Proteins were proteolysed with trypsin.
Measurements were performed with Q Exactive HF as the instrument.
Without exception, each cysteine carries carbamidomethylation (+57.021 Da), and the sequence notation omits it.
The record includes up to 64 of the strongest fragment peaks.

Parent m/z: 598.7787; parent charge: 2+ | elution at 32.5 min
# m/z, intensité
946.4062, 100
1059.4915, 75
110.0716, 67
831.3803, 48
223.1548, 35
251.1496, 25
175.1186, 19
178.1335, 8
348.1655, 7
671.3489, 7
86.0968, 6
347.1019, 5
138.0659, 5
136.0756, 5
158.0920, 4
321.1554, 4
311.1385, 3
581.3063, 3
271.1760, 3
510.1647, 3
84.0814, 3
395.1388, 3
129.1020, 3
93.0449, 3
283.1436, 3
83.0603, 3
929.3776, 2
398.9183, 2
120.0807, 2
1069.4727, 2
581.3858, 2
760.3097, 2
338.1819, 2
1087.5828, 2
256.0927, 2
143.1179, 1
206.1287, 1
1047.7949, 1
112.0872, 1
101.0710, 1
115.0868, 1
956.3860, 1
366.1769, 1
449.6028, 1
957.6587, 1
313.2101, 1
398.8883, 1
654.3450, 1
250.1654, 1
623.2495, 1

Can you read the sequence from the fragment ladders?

Precursor at m/z 598.7787 and 2+, hence neutral mass 1195.543 Da.

y series, read from the C-terminus, beginning at water plus a proton (19.018):
y1 175.1186: +156.1008 = R
y2 338.1819: +163.0633 = Y
y? 671.3489: +333.1670 = a gap (could be F + W, in either order)
y? 831.3803: +160.0314 = C(+57.02)
y? 946.4062: +115.0259 = D
y? 1059.4915: +113.0853 = L/I
From the final y ion to the whole peptide (MH+): 137.06 = H

Reading from the N-terminal end, the b series starts at a proton (1.007):
b2 251.1496: +250.1423 = a gap (could be H + L/I, in either order)
b3 366.1769: +115.0273 = D
b? 760.3097: +394.1328 = a gap (residues unknown)
What is left from the last b ion to MH+ less water: 418.23 = a gap (residues unknown)

Joining the ladders at b 760.3097 and y 671.3489: 234.10 = a gap (could be A + Y, or F + S, or H + P, in either order)
Joining the ladders at b 760.3097 and y 338.1819: 99.07 = V

So far the sequence reads HLDC[234.10 Da]VYR, with masses in place of the unread parts. Each L may be isoleucine.

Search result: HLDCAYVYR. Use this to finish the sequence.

234.10: AY, 234.100 by calculation
Whole peptide: calculated 1195.544 Da, measured 1195.543.

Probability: 99%
Matched peaks:
86.10  immonium L/I
110.07  immonium H
112.09  immonium R-NH3
136.08  immonium Y
158.09  y1-NH3
175.12  y1
223.15  a2
251.15  b2
321.16  y2-NH3
338.18  y2
347.10  internal DCA
348.17  b3-H2O
366.18  b3
395.14  internal CAY
510.16  internal DCAY
671.35  y5
760.31  b6
831.38  y6
929.38  y7-NH3
946.41  y7
1059.49  y8